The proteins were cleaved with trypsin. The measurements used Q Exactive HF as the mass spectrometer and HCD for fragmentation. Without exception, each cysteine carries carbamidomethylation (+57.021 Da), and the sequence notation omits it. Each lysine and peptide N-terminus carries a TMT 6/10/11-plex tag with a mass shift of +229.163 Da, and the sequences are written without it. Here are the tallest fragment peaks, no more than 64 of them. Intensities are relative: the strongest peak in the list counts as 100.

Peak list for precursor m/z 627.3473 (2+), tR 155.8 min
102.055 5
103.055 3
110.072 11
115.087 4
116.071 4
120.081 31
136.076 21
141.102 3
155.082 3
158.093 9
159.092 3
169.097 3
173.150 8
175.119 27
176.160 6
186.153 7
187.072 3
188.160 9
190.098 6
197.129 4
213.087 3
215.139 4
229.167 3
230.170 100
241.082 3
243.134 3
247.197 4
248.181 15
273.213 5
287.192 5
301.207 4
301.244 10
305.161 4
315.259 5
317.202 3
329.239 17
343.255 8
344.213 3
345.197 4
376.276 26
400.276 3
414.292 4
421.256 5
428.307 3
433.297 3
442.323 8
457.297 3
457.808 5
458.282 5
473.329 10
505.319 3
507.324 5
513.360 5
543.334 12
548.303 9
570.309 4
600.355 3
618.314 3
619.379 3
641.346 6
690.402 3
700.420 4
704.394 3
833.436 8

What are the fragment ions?
175.12 = y1; 421.26 = y3; 287.19 = b1; 548.30 = b3; 704.39 = b5; 833.44 = b6; 158.09 = y1-NH3; 305.16 = y2-NH3; 102.06 = imm(E); 120.08 = imm(F); 230.17 = whole tag

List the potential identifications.
GFNVGEVFR 98%